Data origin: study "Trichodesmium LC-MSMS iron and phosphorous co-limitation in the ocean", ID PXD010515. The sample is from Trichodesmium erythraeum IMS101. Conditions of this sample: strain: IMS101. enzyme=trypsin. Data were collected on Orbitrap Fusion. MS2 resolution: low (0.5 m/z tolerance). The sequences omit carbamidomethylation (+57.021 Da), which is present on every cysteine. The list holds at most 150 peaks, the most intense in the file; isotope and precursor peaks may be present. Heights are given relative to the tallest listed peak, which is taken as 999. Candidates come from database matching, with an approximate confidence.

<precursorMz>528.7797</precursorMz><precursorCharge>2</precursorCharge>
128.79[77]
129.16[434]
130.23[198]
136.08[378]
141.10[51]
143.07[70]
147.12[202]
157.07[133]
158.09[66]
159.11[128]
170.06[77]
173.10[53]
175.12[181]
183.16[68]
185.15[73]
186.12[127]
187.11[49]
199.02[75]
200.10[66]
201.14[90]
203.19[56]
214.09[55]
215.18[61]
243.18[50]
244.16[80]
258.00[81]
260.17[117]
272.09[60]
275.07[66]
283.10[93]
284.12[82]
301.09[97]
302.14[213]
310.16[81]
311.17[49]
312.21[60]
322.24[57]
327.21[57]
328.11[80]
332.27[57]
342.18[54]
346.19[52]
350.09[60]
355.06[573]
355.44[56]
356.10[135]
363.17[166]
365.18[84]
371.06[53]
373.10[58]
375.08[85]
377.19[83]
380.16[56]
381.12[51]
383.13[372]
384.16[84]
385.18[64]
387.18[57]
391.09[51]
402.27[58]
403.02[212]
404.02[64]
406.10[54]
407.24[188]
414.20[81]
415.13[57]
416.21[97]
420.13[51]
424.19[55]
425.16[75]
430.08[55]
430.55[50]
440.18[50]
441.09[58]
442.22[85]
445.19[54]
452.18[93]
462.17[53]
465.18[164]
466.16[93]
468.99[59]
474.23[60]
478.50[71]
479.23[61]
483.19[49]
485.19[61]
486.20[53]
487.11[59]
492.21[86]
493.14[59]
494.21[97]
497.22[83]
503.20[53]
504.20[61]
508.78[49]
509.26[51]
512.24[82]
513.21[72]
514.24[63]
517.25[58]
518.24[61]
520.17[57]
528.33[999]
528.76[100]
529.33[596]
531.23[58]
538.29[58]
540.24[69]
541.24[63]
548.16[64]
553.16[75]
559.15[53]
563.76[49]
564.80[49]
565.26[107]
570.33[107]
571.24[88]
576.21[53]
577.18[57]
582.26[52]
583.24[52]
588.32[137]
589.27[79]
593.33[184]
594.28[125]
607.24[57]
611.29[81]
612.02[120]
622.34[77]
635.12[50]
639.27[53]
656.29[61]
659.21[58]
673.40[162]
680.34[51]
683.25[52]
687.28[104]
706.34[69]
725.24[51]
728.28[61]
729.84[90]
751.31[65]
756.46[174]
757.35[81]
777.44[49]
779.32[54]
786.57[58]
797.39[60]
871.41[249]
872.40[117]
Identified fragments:
- 147.12: y1
- 260.17: y2
- 407.24: y3
- 570.33: y4
- 756.46: y5
- 871.41: y6
- 186.12: b2
- 301.09: b3
- 797.39: b6
- 129.16: y1-H2O
- 283.10: b3-H2O
- 779.32: b6-H2O
- 136.08: immonium Y
- 159.11: immonium W
- 757.35: y5 13C
- 872.40: y6 13C
Possible identities:
#1 GKDWYFLK - 99%
Modifications: none
Matched intensity: 18%
Bond coverage: 6 of 7
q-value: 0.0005
Protein: Delta(12)-fatty acid dehydrogenase (Tery_4492, Q10W96)
Species: Trichodesmium erythraeum
Order not shown by the fragments: G1-K2